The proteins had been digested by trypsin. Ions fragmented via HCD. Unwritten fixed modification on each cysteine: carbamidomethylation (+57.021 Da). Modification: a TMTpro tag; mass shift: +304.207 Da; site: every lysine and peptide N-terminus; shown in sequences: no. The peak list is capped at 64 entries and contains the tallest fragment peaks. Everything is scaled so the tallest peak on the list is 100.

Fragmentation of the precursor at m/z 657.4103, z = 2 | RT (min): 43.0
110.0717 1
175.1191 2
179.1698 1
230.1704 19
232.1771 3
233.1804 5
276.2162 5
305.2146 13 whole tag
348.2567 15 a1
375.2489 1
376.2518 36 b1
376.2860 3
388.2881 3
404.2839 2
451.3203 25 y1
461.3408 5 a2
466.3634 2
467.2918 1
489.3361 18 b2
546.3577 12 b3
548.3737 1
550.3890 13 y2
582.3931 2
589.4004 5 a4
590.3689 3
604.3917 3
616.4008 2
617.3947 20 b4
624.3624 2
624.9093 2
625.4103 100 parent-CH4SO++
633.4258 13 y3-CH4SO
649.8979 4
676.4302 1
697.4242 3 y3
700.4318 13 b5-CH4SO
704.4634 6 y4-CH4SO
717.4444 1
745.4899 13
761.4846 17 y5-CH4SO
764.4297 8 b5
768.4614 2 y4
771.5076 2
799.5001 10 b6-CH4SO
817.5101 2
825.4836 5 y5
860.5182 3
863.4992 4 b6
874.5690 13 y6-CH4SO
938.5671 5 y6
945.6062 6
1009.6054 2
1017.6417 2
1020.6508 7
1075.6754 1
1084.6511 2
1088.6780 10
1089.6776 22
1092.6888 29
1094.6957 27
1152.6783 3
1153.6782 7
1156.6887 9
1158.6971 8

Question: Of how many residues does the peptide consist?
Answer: 7 residues long.

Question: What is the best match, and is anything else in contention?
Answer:
#1 ALGAM[+15.9949]VK | 99%